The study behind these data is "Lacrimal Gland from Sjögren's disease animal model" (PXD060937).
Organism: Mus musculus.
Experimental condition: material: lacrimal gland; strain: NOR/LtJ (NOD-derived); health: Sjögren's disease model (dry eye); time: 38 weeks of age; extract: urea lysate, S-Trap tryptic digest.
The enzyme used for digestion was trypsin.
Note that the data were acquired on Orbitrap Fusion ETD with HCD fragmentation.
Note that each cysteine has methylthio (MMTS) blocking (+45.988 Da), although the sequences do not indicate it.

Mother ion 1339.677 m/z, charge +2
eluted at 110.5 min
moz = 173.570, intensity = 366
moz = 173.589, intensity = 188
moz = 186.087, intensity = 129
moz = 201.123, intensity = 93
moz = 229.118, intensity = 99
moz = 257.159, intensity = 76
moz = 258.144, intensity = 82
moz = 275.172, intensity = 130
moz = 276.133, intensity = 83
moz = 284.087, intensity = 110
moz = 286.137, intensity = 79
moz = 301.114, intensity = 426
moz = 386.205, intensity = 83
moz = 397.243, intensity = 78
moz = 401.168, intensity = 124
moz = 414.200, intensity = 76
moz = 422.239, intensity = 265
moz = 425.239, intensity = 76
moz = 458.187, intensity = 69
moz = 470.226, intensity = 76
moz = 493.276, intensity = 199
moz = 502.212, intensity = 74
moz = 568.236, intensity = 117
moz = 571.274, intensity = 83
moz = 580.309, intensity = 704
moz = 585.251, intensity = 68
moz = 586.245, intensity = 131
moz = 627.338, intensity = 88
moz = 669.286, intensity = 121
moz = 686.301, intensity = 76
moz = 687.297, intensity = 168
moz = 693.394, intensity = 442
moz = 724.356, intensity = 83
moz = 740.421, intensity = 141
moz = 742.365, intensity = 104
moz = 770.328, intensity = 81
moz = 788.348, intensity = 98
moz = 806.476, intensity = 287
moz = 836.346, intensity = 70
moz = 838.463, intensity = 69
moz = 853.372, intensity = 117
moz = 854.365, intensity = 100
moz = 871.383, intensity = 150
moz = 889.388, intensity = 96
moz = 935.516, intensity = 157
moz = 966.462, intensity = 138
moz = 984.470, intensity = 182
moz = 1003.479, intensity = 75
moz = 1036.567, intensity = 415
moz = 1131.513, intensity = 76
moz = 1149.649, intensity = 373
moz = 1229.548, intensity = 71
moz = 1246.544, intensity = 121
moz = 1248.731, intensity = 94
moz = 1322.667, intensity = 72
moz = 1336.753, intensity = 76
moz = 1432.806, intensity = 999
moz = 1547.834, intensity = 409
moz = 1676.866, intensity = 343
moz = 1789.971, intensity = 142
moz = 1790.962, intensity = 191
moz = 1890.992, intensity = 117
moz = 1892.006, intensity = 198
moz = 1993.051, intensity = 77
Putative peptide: GQDLGDTTTLEDPSVITEILSAFQK - 0.99
Chemical formula: C116H188N28O44 | Intensity explained: 79% | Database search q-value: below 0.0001 | Source protein: Acetyl-coenzyme A synthetase 2-like, mitochondrial (Acss1, Q99NB1) | Residues: 649-673 | Species: Mus musculus | Residues whose order the peaks leave open: G1-Q2, G5-D6, P13-S14, Q24-K25
What each peak is:
| m/z | ion |
|---|---|
| 1432.806 | y13 |
| 580.309 | y5 |
| 693.394 | y6 |
| 301.114 | b3 |
| 1036.567 | y9 |
| 1547.834 | y14 |
| 1149.649 | y10 |
| 1676.866 | y15 |
| 806.476 | y7 |
| 422.239 | y3 |
| 493.276 | y4 |
| 1892.006 | y17 isotope |
| 1790.962 | y16 isotope |
| 984.470 | b10-H2O |
| 687.297 | b7 |
| 935.516 | y8 |
| 871.383 | b9-H2O |
| 1789.971 | y16 |
| 586.245 | b6 |
| 275.172 | y2 |
| 186.087 | b2 |
| 401.168 | int DLGD |
| 1246.544 | b12 |
| 669.286 | b7-H2O |
| 1890.992 | y17 |
| 568.236 | b6-H2O |
| 284.087 | b3-NH3 |
| 229.118 | int DL |
| 788.348 | b8 |
| 889.388 | b9 |
| 1248.731 | y11 |
| 201.123 | int LS |
| 627.338 | int PSVITE |
| 276.133 | int FQ |
| 386.205 | a4 |
| 258.144 | y2-NH3 |
| 770.328 | b8-H2O |
| 286.137 | int DLG |
| 397.243 | int PSVI |
| 414.200 | b4 |
| 257.159 | y2-H2O |
| 1131.513 | b11 |